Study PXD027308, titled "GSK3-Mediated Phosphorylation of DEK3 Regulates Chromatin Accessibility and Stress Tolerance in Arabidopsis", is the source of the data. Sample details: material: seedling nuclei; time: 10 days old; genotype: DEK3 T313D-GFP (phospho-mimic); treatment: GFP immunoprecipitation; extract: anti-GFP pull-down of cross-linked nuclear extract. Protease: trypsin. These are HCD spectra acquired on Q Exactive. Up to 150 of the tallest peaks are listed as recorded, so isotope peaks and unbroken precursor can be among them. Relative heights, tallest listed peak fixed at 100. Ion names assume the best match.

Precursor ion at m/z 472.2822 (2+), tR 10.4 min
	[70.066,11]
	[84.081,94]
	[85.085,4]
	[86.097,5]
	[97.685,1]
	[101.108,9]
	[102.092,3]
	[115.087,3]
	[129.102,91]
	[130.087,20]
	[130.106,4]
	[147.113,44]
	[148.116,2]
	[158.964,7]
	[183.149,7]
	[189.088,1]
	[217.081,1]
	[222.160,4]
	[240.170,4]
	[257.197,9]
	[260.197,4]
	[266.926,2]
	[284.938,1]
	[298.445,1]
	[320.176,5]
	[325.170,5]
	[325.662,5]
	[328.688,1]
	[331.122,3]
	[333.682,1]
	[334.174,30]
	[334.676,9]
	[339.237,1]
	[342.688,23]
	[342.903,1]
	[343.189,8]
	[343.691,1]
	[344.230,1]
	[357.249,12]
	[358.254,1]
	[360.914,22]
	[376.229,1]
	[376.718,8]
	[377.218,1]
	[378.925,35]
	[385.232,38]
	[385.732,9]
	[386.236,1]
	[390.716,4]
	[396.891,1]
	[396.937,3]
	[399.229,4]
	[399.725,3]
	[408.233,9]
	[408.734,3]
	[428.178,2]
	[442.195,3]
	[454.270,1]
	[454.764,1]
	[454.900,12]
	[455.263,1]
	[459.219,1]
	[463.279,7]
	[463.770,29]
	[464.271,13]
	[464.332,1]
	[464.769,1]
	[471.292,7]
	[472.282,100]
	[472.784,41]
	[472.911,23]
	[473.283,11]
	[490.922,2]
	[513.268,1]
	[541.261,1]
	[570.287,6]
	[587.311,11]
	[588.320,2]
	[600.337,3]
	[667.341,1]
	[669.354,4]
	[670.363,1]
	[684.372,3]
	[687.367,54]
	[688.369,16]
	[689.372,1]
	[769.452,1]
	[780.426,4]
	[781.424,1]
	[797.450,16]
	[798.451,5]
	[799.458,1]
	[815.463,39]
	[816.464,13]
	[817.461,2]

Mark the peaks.
70.07 imm(P)
84.08 imm(K-NH3)
85.09 imm(K-NH3) 13C
86.10 imm(L/I)
101.11 a1
129.10 y1-H2O
130.09 y1-NH3
130.11 y1-H2O 13C
147.11 y1
148.12 y1 13C
189.09 int(SE-CO)
217.08 int(SE)
240.17 b2-NH3
257.20 b2
260.20 y2
331.12 int(SEN)
333.68 b6-H2O 2+
334.17 b6-NH3 2+
334.68 b6-NH3 2+ 13C
339.24 y3-H2O
342.69 b6 2+
343.19 b6 2+ 13C
343.69 b6 2+ 13C2
344.23 b3
357.25 y3
358.25 y3 13C
390.72 b7-NH3 2+
399.23 b7 2+
399.73 y7-NH3 2+
408.23 y7 2+
408.73 y7 2+ 13C
428.18 int(SENP)
454.27 y4-NH3
455.26 b4-H2O
459.22 int(KSEN)
463.28 parent-H2O 2+
463.77 parent-NH3 2+
464.27 parent-NH3 2+ 13C
464.77 parent-NH3 2+ 13C2
472.28 parent 2+
472.78 parent 2+ 13C
473.28 parent 2+ 13C2
570.29 b5-NH3
587.31 b5
588.32 b5 13C
600.34 y5
667.34 b6-NH3
669.35 y6-H2O
670.36 y6-H2O 13C
684.37 b6
687.37 y6
688.37 y6 13C
689.37 y6 13C2
769.45 a7
780.43 b7-NH3
781.42 b7-NH3 13C
797.45 b7
798.45 b7 13C
799.46 b7 13C2
815.46 y7
816.46 y7 13C
817.46 y7 13C2

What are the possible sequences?
KKSENPIK
ID confidence: 0.99
Runners-up: none in contention